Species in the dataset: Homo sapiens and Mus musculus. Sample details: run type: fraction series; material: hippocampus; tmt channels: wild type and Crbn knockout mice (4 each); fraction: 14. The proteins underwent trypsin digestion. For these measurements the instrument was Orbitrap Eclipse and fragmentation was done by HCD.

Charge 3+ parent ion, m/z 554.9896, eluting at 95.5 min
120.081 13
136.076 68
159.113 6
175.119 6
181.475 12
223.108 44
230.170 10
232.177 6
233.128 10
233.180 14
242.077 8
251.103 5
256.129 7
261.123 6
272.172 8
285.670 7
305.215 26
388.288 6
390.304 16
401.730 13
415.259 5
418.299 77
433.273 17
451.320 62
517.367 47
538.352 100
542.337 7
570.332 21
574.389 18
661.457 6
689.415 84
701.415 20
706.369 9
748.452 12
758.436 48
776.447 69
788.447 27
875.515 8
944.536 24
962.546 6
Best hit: [TMTpro]-LVGDSVSYSK[TMTpro]
Certainty: almost certain, 99%
Alternatives: -
Modifications: a TMTpro tag on the N-terminus and a TMTpro tag on K10
Chemical formula: C62[13C]14H125N13[15N]4O23
Theoretical neutral mass: 1661.9485 Da
Mass error: -0.9 ppm
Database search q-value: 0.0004
Organism: Mus musculus
Order taken from the database: none
Fragment assignments:
120.081 13 unknown
136.076 68 imm(Y)
159.113 6 unknown
175.119 6 unknown
181.475 12 unknown
223.108 44 internal-SY-CO
230.170 10 unknown
232.177 6 unknown
233.128 10 unknown
233.180 14 unknown
242.077 8 unknown
251.103 5 internal-SY
256.129 7 unknown
261.123 6 unknown
272.172 8 unknown
285.670 7 unknown
305.215 26 cleaved tag
388.288 6 unknown
390.304 16 a1
401.730 13 unknown
415.259 5 unknown
418.299 77 b1
433.273 17 unknown
451.320 62 y1
517.367 47 b2
538.352 100 y2
542.337 7 unknown
570.332 21 unknown
574.389 18 b3
661.457 6 unknown
689.415 84 b4
701.415 20 y3
706.369 9 unknown
748.452 12 a5
758.436 48 b5-H2O
776.447 69 b5
788.447 27 y4
875.515 8 b6
944.536 24 b7-H2O
962.546 6 b7